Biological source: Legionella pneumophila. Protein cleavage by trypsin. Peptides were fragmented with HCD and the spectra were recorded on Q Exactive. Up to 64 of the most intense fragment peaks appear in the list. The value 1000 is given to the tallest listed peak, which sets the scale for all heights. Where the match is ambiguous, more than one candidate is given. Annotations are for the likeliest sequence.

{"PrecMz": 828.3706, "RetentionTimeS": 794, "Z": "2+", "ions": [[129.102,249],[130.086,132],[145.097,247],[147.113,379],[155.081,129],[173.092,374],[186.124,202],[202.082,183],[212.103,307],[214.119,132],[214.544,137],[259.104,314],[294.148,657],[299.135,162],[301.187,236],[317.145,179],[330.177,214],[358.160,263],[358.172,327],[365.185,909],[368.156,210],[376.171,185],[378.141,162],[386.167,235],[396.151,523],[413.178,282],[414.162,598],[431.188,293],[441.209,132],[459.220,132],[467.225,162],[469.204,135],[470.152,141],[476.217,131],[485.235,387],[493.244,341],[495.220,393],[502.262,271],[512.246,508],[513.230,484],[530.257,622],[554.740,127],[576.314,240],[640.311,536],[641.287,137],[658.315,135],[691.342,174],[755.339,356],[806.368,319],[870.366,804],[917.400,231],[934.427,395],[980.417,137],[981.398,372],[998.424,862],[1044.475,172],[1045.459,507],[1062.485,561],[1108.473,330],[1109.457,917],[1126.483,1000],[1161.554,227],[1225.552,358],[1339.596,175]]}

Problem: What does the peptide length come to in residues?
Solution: 15 residues in total.

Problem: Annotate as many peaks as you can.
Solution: 147.113 (y1+ +K), 294.148 (y2+ +M[Oxidation]), 365.185 (y3+ +A), 493.244 (y4+ +Q), 640.311 (y5+ +F), 755.339 (y6+ +D), 870.366 (y7+ +D), 998.424 (y8+ +Q), 1126.483 (y9+ +Q), 1225.552 (y10+ +V), 1339.596 (y11+ +N), 173.092 (b2+ +AT), 317.145 (b4+ +GS), 431.188 (b5+ +N), 530.257 (b6+ +V), 658.315 (b7+ +Q), 129.102 (y1-H2O+), 130.086 (y1-NH3+), 301.187 (y3-CH4SO+), 476.217 (y4-NH3+), 576.314 (y5-CH4SO+), 691.342 (y6-CH4SO+), 806.368 (y7-CH4SO+), 934.427 (y8-CH4SO+), 980.417 (y8-H2O+), 981.398 (y8-NH3+), 1062.485 (y9-CH4SO+), 1108.473 (y9-H2O+), 1109.457 (y9-NH3+), 554.740 (y9-H2O++), 1161.554 (y10-CH4SO+), 155.081 (b2-H2O+), 212.103 (b3-H2O+), 299.135 (b4-H2O+), 413.178 (b5-H2O+), 414.162 (b5-NH3+), 512.246 (b6-H2O+), 513.230 (b6-NH3+), 641.287 (b7-NH3+), 145.097 (a2+), 502.262 (a6+), 186.124 (int. NV-CO), 202.082 (int. SN), 214.119 (int. NV), 259.104 (int. GSN), 358.172 (int. GSNV)

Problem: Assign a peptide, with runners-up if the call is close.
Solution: ATGSNVQQDDFQAM[Oxidation]K [near certain]